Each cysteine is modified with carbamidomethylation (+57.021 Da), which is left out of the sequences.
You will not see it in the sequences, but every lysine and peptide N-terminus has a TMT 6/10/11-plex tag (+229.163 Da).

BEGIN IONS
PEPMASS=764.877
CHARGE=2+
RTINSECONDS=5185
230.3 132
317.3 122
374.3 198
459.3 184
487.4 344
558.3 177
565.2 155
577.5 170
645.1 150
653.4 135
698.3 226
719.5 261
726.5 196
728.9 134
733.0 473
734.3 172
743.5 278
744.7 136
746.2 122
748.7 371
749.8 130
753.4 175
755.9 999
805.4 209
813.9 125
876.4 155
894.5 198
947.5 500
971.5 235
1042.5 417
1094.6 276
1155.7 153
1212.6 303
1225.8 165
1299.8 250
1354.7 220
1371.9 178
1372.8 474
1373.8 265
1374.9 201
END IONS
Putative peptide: SGIASCAAFMER (prob. 99%)
Calculated mass: 1527.7377 Da
Share of listed intensity explained: 49%
Backbone bonds with an ion: 9 of 11
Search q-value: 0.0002
Stretches of unproven order: S5-C6, M10-E11
Fragment annotation: b1+ = 317.3; b2+ = 374.3; a3+ = 459.3; b3+ = 487.4; b4+ = 558.3; y4-NH3+ = 565.2; y5+ = 653.4; p-H2O++ = 755.9; b6+ = 805.4; b7+ = 876.4; b8+ = 947.5; y8+ = 971.5; y9+ = 1042.5; b9+ = 1094.6; y10+ = 1155.7; y11+ = 1212.6; b11+ = 1354.7

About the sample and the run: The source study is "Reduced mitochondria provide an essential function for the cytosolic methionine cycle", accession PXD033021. Taxon: Paratrimastix pyriformis. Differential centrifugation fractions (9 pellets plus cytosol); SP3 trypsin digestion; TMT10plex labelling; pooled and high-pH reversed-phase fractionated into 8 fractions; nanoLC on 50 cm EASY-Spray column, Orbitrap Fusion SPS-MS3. The sample: material: cells; tmt channels: differential centrifugation subcellular fractions (LOPIT). The proteins had been digested by trypsin. Instrument used: Orbitrap Fusion. Fragmentation used: CID. Expect fragment mass errors of up to 0.5 m/z.